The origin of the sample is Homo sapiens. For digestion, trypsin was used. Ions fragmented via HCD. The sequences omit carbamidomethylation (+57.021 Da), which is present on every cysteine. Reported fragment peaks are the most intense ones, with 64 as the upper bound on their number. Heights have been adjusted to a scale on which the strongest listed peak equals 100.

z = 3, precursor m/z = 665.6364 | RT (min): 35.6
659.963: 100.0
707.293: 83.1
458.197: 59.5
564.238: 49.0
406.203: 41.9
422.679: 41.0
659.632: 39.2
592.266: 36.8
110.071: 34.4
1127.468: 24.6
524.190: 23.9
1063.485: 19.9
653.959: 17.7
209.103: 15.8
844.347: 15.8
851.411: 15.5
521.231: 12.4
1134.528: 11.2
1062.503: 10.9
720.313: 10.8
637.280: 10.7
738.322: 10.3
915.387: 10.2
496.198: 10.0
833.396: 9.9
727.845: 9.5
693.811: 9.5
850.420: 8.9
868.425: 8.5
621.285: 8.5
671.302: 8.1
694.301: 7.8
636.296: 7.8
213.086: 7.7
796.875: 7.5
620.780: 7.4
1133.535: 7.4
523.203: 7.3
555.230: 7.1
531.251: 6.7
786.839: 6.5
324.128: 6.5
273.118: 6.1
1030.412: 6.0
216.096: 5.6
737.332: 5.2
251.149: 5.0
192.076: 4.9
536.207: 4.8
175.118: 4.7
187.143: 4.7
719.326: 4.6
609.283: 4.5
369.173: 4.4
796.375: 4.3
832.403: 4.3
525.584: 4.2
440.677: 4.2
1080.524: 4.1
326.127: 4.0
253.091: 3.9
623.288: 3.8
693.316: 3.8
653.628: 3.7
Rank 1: QSGMHLTLPDAHDADSGSR [secure]
Modifications: none | Precursor error: -1.9 ppm | From protein: Tetratricopeptide repeat protein 7A (TTC7A, Q9ULT0) | Protein positions: 657-675 | Taxon: Homo sapiens | Measured neutral mass: 1993.887 Da | Residues the ladder does not order: Q1-S2, S16-S18
Peaks accounted for: 110.071 [immonium H], 175.118 [y1], 209.103 [internal-AH], 213.086 [internal-PD], 216.096 [b2], 251.149 [internal-HL], 253.091 [internal-HD], 273.118 [b3], 324.128 [internal-DAH], 326.127 [internal-GMH], 369.173 [b7-H2O++], 406.203 [y4], 422.679 [y8++], 458.197 [y9++], 521.231 [y5], 523.203 [b5-H2O], 524.190 [b5-NH3], 536.207 [internal-PDAHD], 555.230 [y11-H2O++], 564.238 [y11++], 592.266 [y6], 620.780 [y12++], 621.285 [y12++ isotope], 636.296 [b6-H2O], 637.280 [b6-NH3], 659.632 [parent-H2O+++], 659.963 [parent-NH3+++], 671.302 [y13++], 693.316 [b13-H2O++], 693.811 [b13-NH3++], 707.293 [y7], 719.326 [y14-NH3++], 727.845 [y14++], 737.332 [b7-H2O], 738.322 [b7-NH3], 786.839 [b15-NH3++], 796.375 [y15++], 796.875 [y15++ isotope], 844.347 [y8], 850.420 [b8-H2O], 851.411 [b8-NH3], 868.425 [b8], 915.387 [y9], 1030.412 [y10], 1062.503 [b10-H2O], 1063.485 [b10-NH3], 1127.468 [y11], 1133.535 [b11-H2O], 1134.528 [b11-NH3]